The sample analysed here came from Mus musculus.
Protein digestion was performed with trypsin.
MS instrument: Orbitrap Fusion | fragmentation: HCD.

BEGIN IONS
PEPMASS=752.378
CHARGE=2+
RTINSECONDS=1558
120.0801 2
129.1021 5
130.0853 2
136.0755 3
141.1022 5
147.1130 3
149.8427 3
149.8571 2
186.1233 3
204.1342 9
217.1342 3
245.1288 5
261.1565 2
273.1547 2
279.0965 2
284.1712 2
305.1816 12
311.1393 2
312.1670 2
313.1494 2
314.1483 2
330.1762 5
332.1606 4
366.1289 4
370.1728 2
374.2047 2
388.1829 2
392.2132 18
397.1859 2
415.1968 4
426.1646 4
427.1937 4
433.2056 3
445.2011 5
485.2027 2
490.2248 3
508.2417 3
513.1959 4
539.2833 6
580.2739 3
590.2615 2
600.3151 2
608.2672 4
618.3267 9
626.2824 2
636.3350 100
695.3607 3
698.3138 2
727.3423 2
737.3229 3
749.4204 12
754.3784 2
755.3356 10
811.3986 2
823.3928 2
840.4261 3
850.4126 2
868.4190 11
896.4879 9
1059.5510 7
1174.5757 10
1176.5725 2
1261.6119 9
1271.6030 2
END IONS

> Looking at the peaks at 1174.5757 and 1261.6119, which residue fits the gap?
gap=87.0362; residue=serine (S); residue mass=87.0320

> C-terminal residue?
Lysine (K).

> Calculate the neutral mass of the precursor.
First m/z − 1.00728, then × 2: 1502.741 Da.

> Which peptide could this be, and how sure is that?
- K[GG]SDYFIPFSTGK, 99%

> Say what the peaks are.
147.1130 y1+; 204.1342 y2+; 305.1816 y3+; 392.2132 y4+; 539.2833 y5+; 636.3350 y6+; 749.4204 y7+; 896.4879 y8+; 1059.5510 y9+; 1174.5757 y10+; 1261.6119 y11+; 330.1762 b2+; 445.2011 b3+; 608.2672 b4+; 755.3356 b5+; 868.4190 b6+; 129.1021 y1-H2O+; 130.0853 y1-NH3+; 186.1233 y2-H2O+; 374.2047 y4-H2O+; 618.3267 y6-H2O+; 312.1670 b2-H2O+; 313.1494 b2-NH3+; 427.1937 b3-H2O+; 590.2615 b4-H2O+; 737.3229 b5-H2O+; 850.4126 b6-H2O+; 580.2739 a4+; 727.3423 a5+; 840.4261 a6+; 217.1342 int PF-CO; 245.1288 int PF; 279.0965 int DY; 311.1393 int YF; 314.1483 int PFS-H2O; 332.1606 int PFS; 366.1289 int SDY; 426.1646 int DYF; 433.2056 int PFST; 513.1959 int SDYF; 120.0801 F immonium; 136.0755 Y immonium

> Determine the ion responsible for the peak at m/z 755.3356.
Ion: b5+. m/z: 755.3356. Corresponds to the first 5 residues (KSDYF), charge 1+.